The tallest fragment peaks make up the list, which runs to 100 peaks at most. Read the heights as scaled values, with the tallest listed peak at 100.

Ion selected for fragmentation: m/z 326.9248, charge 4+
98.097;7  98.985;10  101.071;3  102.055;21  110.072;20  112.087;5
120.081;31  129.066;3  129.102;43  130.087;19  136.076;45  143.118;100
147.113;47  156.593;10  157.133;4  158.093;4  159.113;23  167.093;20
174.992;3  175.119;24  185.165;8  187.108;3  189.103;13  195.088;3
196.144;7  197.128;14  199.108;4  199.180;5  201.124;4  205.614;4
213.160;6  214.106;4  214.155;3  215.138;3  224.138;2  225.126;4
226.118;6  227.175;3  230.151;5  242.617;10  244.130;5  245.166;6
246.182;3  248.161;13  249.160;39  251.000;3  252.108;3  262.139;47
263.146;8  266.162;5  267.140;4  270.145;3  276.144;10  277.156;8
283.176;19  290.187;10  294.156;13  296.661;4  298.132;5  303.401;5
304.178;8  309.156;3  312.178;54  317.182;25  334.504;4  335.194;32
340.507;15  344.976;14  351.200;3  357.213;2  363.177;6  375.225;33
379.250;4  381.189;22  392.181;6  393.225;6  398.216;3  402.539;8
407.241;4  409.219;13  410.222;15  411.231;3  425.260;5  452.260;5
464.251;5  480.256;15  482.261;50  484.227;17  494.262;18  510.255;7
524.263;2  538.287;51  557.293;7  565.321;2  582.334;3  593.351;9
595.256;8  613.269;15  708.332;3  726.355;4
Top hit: none found

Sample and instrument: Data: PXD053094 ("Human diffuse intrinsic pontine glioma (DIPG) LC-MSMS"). The sample under study is from Homo sapiens. The study examines how H3.3K27M oncohistones drive CREB5/ID1 expression to sustain stem-like states in diffuse intrinsic pontine glioma cells, and how CREB5 cooperates with BRG1. Flag-tag immunoprecipitation coupled with mass spectrometry was used to identify interaction partners of a Flag-tagged bait, compared with an empty-vector control. Experimental condition: material: anti-Flag immunoprecipitate from whole-cell lysate; extract: Flag affinity pull-down, SDS-PAGE gel bands. Protease used: trypsin. Fragment spectra were generated by HCD and measured on Q Exactive HF.